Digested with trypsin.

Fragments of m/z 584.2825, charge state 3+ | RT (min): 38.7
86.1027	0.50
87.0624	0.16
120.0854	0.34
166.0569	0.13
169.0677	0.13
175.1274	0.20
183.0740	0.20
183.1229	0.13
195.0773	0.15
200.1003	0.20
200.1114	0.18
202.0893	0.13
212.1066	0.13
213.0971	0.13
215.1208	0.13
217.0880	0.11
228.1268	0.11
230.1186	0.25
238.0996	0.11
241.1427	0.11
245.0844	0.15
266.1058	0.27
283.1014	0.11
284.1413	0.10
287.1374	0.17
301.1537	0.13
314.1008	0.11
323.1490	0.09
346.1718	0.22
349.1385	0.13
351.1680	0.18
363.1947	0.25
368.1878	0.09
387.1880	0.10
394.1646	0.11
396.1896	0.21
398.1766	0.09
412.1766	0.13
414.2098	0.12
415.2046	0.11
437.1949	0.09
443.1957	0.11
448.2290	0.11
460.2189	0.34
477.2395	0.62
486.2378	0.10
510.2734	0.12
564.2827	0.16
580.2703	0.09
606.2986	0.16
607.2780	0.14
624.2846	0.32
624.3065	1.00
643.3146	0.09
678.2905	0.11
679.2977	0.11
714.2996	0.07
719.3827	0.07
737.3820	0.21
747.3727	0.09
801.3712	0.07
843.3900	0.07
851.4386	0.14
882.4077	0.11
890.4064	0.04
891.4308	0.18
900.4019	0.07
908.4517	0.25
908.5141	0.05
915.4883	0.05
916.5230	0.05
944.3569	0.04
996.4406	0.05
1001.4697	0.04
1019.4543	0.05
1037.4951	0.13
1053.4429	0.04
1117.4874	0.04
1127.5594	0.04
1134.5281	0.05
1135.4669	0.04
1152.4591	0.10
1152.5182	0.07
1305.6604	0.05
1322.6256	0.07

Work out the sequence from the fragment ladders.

The precursor at m/z 584.2825 with charge 3+ has a neutral mass of 1749.826 Da.

y ions read from the C-terminal end; the starting point is water plus a proton (19.018):
y ion 363.1947: +344.1769 = a gap, left open
y ion 477.2395: +114.0448 = N
y ion 624.3065: +147.0670 = F
y ion 737.3820: +113.0755 = L/I
y ion 851.4386: +114.0566 = N
y ion 908.4517: +57.0131 = G
y ion 1037.4951: +129.0434 = E
y ion 1152.5182: +115.0231 = D
y ion 1322.6256: +170.1074 = possibly A + V, or G + L/I
From the last y ion to the whole peptide (MH+): 428.21 = a gap, left open

b ladder, starting at 1.007 for a proton, read from the N-terminus:
b2 200.1003: +199.0930 = possibly A + Q
b3 301.1537: +101.0534 = T
b5 486.2378: +185.0841 = possibly A + N, or G + Q
b ion 843.3900: +357.1522 = a gap, left open
b ion 900.4019: +57.0119 = G

Joining the ladders at b 301.1537 and y 1322.6256: 128.06 = Q
Joining the ladders at b 486.2378 and y 1322.6256: 57.02 = G
Joining the ladders at b 486.2378 and y 1152.5182: 113.08 = L/I

Result: [199.0930]TQGLDEGNLFN[344.1769], incomplete where a mass is shown. Each L may be isoleucine.

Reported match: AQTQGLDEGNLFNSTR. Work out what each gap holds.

199.0930: AQ, 199.096 by calculation
344.1769: STR, 344.181 by calculation
The peptide's calculated mass is 1749.828 Da.

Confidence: confident
Ion assignments: 183.07 b2-NH3; 200.10 b2; 230.12 y4-H2O++; 287.14 int(TQG); 301.15 b3; 346.17 y3-NH3; 363.19 y3; 412.18 b4-NH3; 460.22 y4-NH3; 477.24 y4; 486.24 b5; 606.30 y5-H2O; 607.28 y5-NH3; 624.31 y5; 719.38 y6-H2O; 737.38 y6; 843.39 b8; 851.44 y7; 882.41 b9-H2O; 891.43 y8-NH3; 900.40 b9; 908.45 y8; 996.44 b10-H2O; 1019.45 y9-H2O; 1037.50 y9; 1127.56 b11; 1134.53 y10-H2O; 1135.47 y10-NH3; 1152.52 y10; 1322.63 y12